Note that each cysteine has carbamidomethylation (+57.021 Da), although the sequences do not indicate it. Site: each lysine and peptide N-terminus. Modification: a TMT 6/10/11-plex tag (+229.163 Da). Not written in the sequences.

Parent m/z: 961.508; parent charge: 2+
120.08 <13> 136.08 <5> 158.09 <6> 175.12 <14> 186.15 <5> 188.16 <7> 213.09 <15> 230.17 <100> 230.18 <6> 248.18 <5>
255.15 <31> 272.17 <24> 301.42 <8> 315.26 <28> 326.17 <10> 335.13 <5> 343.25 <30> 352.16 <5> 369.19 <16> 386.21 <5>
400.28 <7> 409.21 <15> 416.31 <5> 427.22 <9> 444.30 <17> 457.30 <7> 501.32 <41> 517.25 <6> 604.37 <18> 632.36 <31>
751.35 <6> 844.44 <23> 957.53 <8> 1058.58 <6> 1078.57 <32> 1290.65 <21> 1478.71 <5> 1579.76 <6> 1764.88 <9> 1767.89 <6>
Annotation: {"F immonium": 120.08, "y(1)-NH3": 158.09, "y(1)": 175.12, "int. PD": 213.09, "whole tag": 230.17, "y(2)-NH3": 255.15, "y(2)": 272.17, "a(1)": 315.26, "int. PDL": 326.17, "b(1)": 343.25, "y(3)-NH3": 369.19, "y(3)": 386.21, "a(2)": 416.31, "int. PDLT": 427.22, "b(2)": 444.30, "b(3)": 501.32, "y(4)": 517.25, "a(4)": 604.37, "b(4)": 632.36, "y(6)": 751.35, "b(6)": 844.44, "b(7)": 957.53, "b(8)": 1058.58, "y(9)": 1078.57, "y(11)": 1290.65, "y(13)": 1478.71, "y(14)": 1579.76}
Possible sequences:
#1 LTGMPDLTLSFMNPR, secure
Modifications: only the fixed ones
Formula: C82[13C]4H141N20[15N]O24S2
Calculated mass: 1921.0004 Da
Explained intensity: 85%
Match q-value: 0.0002
Residues the ladder does not order: P5-D6, S10-F11

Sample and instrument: The biological material was derived from Mus musculus. The sample: run type: fraction series; material: hippocampus; time: 12 months of age; extract: RIPA-insoluble fraction (8 M urea, 2% SDS); tmt mix: wild type and N40K transgenic; fraction: 36. Proteins were cut into peptides with trypsin. The mass spectrometer used was Q Exactive HF, with HCD as the fragmentation method.